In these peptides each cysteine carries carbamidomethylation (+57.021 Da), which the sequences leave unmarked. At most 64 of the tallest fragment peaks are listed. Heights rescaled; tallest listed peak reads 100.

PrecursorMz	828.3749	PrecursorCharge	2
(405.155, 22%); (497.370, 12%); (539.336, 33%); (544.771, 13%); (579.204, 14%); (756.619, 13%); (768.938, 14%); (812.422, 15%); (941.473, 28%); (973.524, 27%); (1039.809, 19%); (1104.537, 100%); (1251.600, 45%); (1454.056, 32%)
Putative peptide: M(ox)EQFYEGTDGPPLR
Estimated probability: 0.90
Alternatives: none
Modified residues: oxidation on M1
Chemical formula: C72H106N18O25S
Mass error: +3.3 ppm
Matched intensity: 57%
Bonds covered: 5 of 13
Observed mass: 1654.735 Da
Annotated peaks: 539.336: y5+ | 812.422: y8+ | 941.473: y9+ | 1104.537: y10+ | 1251.600: y11+

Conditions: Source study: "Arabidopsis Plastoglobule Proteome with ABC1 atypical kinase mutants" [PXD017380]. This one is from Arabidopsis thaliana. Sample conditions: strain: Col-0; time: 2.5 weeks growth; medium: soil, 16 hour photoperiod. Cleaved with trypsin. For these measurements the instrument was Q Exactive.